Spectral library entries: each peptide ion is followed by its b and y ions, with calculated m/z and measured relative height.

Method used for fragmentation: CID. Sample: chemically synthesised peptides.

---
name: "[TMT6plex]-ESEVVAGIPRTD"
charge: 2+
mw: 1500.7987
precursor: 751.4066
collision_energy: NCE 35
mz: [901.483, 634.364, 1014.567, 575.287, 729.389, 674.356, 684.888, 773.424, 488.246, 927.526, 828.457, 844.461, 1143.600, 658.352, 359.213, 446.245, 1056.568, 601.330, 391.194, 464.267, 528.788, 572.304, 1111.620]
intensity: [999, 869, 839, 759, 759, 739, 739, 549, 539, 470, 460, 460, 440, 370, 280, 150, 140, 90, 20, 20, 20, 20, 10]
ann: ["b7", "b10^2+", "b8", "b3", "y7", "b4", "b11^2+", "b5", "y4", "y9", "y8", "b6", "y11", "y6", "b1", "b2", "y10", "y5", "y3", "y9^2+", "y10^2+", "y11^2+", "b9"]

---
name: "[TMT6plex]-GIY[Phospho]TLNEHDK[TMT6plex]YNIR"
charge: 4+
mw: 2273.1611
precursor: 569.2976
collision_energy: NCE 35
mz: [709.373, 544.628, 519.301, 473.251, 461.787, 587.830, 700.690, 392.223, 744.353, 643.305, 857.437, 663.333, 652.351, 400.276, 510.946, 676.808, 619.294, 765.915, 971.480, 624.981, 402.246, 435.237, 1100.523, 175.119, 816.439, 288.203, 625.638, 922.567, 287.192, 565.309, 937.954]
intensity: [999, 719, 689, 659, 629, 460, 460, 440, 380, 330, 280, 270, 250, 160, 150, 150, 130, 100, 100, 80, 70, 70, 70, 40, 40, 30, 30, 30, 20, 20, 20]
ann: ["y9^2+", "y11^3+", "y6^2+", "y9^3+", "y5^2+", "y7^2+", "b13^3+", "y7^3+", "b4", "b3", "b5", "y13^3+", "y8^2+", "b2", "y10^3+", "b9^2+", "b8^2+", "y10^2+", "b6", "b11^3+", "y3", "y8^3+", "b7", "y1", "y11^2+", "y2", "y12^3+", "y5", "b1", "y4", "y12^2+"]

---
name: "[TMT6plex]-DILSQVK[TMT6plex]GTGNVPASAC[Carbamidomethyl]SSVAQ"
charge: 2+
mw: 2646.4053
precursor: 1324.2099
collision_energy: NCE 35
mz: [1670.984, 1251.175, 1215.657, 1242.782, 1571.916, 1166.123, 835.996, 977.436, 786.456, 1079.091, 885.524, 920.041, 1400.851, 1122.607, 999.075, 963.557, 1762.896, 1839.074, 571.365, 1152.115, 1299.804, 1076.504, 1457.873, 658.397, 1405.638, 1861.964, 1997.143, 458.281, 651.277, 884.522, 1247.568, 1926.106, 722.314, 1990.022]
intensity: [999, 719, 440, 420, 290, 270, 260, 260, 240, 160, 130, 130, 120, 110, 100, 80, 80, 80, 60, 60, 60, 50, 50, 40, 40, 40, 40, 30, 30, 30, 30, 30, 20, 10]
ann: ["b12", "b21^2+", "b20^2+", "b7", "b11", "b19^2+", "b12^2+", "y10", "b5", "b17^2+", "b6", "b14^2+", "b9", "b18^2+", "b16^2+", "b15^2+", "y16", "b14", "b3", "y21^2+", "b8", "y11", "b10", "b4", "y15", "y17", "b16", "b2", "y6", "b13^2+", "y13", "b15", "y7", "y18"]

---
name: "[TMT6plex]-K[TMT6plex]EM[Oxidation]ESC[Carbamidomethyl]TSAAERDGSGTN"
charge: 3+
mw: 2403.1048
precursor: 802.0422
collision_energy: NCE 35
mz: [358.739, 496.778, 706.311, 714.349, 749.868, 785.386, 849.908, 906.391, 985.472, 1064.460, 670.833, 835.354, 977.428]
intensity: [999, 999, 999, 999, 999, 999, 999, 999, 999, 999, 500, 500, 500]
ann: ["b2^2+", "b4^2+", "y7", "b8^2+", "b9^2+", "b10^2+", "b11^2+", "y9", "b13^2+", "y11", "b7^2+", "y8", "y10"]

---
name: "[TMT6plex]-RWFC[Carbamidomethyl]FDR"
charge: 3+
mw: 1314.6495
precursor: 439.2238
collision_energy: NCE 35
mz: [571.276, 175.119, 572.351, 597.245, 386.271, 513.763, 290.146]
intensity: [999, 160, 140, 40, 20, 20, 10]
ann: ["b6^2+", "y1", "b2", "y4", "b1", "b5^2+", "y2"]

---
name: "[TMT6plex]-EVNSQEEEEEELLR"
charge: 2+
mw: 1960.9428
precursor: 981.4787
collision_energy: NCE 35
mz: [1303.601, 1504.676, 659.372, 916.457, 917.457, 1046.500, 1603.745, 1174.542, 1045.500, 788.415, 1175.543, 359.213, 1432.628, 1390.633, 1561.670, 572.324, 458.281, 530.330, 787.415, 1787.838, 401.287, 1674.754, 588.275, 459.232, 288.203]
intensity: [999, 949, 919, 919, 869, 829, 819, 799, 779, 759, 669, 649, 639, 619, 589, 549, 509, 509, 500, 490, 340, 300, 70, 50, 10]
ann: ["y10", "y12", "y5", "b6", "y7", "y8", "y13", "b8", "b7", "y6", "y9", "b1", "b10", "y11", "b11", "b3", "b2", "y4", "b5", "b13", "y3", "b12", "y9^2+", "y7^2+", "y2"]

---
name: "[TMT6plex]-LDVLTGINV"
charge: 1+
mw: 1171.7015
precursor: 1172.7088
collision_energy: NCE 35
mz: [941.587, 828.503, 1055.630, 458.281, 670.434, 557.350, 771.481, 343.254]
intensity: [999, 639, 480, 410, 410, 300, 280, 20]
ann: ["b7", "b6", "b8", "b2", "b4", "b3", "b5", "b1"]

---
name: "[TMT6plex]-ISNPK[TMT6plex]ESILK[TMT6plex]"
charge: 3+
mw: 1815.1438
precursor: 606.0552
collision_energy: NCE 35
mz: [737.456, 636.918, 564.345, 376.276, 489.360, 664.403, 689.476, 544.329, 693.940, 588.392, 720.945, 499.824, 818.518, 430.286, 343.254, 188.642, 641.382, 602.444, 1272.829, 1440.883]
intensity: [999, 859, 809, 709, 559, 470, 430, 360, 360, 350, 350, 230, 180, 170, 160, 30, 30, 20, 10, 10]
ann: ["y9^2+", "y7^2+", "b6^2+", "y1", "y2", "b8^2+", "y4", "b3", "y8^2+", "y6^2+", "b9^2+", "b5^2+", "y5", "b2", "b1", "y1^2+", "b4", "y3", "y7", "b9"]

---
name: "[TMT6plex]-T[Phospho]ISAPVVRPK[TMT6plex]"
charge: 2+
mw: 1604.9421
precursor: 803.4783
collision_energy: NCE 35
mz: [924.619, 1082.688, 995.656, 1195.772, 473.328, 682.337, 598.390, 728.498, 376.276, 411.184, 629.430, 615.844, 1133.628, 611.300, 977.527, 524.268, 878.459, 541.848, 779.390, 1230.681, 498.332, 462.813, 827.566, 414.287, 567.318]
intensity: [999, 829, 739, 599, 579, 330, 290, 290, 270, 260, 260, 190, 180, 170, 130, 100, 90, 70, 70, 70, 60, 40, 40, 20, 20]
ann: ["y6", "y8", "y7", "y9", "y2", "b4", "y9^2+", "y4", "y1", "b1", "y3", "b9^2+", "b8", "b3", "b7", "b2", "b6", "y8^2+", "b5", "b9", "y7^2+", "y6^2+", "y5", "y5^2+", "b8^2+"]

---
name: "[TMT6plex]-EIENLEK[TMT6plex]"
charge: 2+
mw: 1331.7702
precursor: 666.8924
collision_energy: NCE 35
mz: [974.572, 359.213, 601.339, 376.276, 957.509, 732.445, 861.488, 715.382, 505.318, 828.466, 472.297, 618.402, 487.790]
intensity: [999, 879, 879, 869, 869, 839, 769, 619, 500, 490, 460, 440, 70]
ann: ["y6", "b1", "b3", "y1", "b6", "y4", "y5", "b4", "y2", "b5", "b2", "y3", "y6^2+"]

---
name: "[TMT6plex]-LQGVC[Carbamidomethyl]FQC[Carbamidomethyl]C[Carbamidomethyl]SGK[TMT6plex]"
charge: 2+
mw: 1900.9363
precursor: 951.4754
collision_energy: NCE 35
mz: [1275.548, 1431.638, 627.403, 840.391, 1115.518, 471.313, 528.334, 787.433, 1062.560, 343.254, 934.502, 1559.697, 680.360, 520.329, 433.297, 968.449, 376.276, 1374.617, 1526.675, 780.352, 1222.591, 1382.622, 1469.654]
intensity: [999, 575, 425, 425, 400, 375, 350, 300, 300, 275, 275, 250, 225, 175, 150, 150, 125, 125, 125, 100, 100, 100, 50]
ann: ["y8", "y10", "b4", "y5", "y7", "b2", "b3", "b5", "b7", "b1", "b6", "y11", "y4", "y3", "y2", "y6", "y1", "y9", "b11", "y11^2+", "b8", "b9", "b10"]

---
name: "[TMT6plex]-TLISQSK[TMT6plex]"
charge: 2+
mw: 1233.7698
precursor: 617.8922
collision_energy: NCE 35
mz: [678.398, 557.386, 444.302, 791.482, 904.567, 376.276, 463.308, 331.218, 591.366, 644.418, 772.477, 859.509]
intensity: [999, 699, 569, 549, 400, 300, 300, 280, 240, 200, 160, 140]
ann: ["y4", "b3", "b2", "y5", "y6", "y1", "y2", "b1", "y3", "b4", "b5", "b6"]

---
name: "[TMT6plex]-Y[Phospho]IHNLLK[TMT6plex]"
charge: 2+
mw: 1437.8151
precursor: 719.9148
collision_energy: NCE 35
mz: [376.276, 1063.554, 489.360, 950.470, 853.546, 473.200, 602.444, 837.386, 966.630, 586.284, 723.343, 419.197, 475.739, 427.276, 532.281]
intensity: [999, 789, 729, 699, 639, 539, 500, 500, 450, 440, 60, 50, 50, 20, 20]
ann: ["y1", "b6", "y2", "b5", "y5", "b1", "y3", "b4", "y6", "b2", "b3", "b4^2+", "b5^2+", "y5^2+", "b6^2+"]

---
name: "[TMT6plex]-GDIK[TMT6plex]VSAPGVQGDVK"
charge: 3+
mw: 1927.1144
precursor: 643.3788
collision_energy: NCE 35
mz: [841.978, 565.353, 891.512, 763.959, 691.924, 246.181, 402.219, 529.834, 799.431, 486.318, 613.879, 755.953, 436.784, 1129.698, 418.230, 515.303, 707.417, 784.464, 400.219, 546.288, 821.472, 957.500, 1058.661, 528.788, 702.378]
intensity: [999, 320, 200, 160, 150, 100, 100, 70, 70, 60, 50, 50, 40, 40, 30, 30, 30, 30, 20, 20, 20, 20, 20, 10, 10]
ann: ["b13^2+", "b7^2+", "b14^2+", "y13^2+", "b10^2+", "y2", "b2", "b6^2+", "y8", "b5^2+", "b8^2+", "b11^2+", "b4^2+", "b7", "y4", "b3", "y12^2+", "b12^2+", "y8^2+", "y5", "y14^2+", "y10", "b6", "y11^2+", "y7"]